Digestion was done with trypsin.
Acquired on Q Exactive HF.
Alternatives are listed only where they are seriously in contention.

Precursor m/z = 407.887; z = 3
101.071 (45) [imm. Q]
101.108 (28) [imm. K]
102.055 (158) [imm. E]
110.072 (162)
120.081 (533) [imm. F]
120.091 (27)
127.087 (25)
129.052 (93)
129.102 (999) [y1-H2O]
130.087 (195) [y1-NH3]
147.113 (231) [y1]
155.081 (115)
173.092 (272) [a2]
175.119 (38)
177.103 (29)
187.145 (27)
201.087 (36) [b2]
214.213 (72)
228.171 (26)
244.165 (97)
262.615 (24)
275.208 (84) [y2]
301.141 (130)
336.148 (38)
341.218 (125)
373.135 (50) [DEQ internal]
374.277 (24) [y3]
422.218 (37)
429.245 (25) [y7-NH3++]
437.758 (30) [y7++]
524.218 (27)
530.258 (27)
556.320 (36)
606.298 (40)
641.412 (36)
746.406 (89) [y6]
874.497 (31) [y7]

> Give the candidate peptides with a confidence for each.
AEFKDEQVKK (0.99)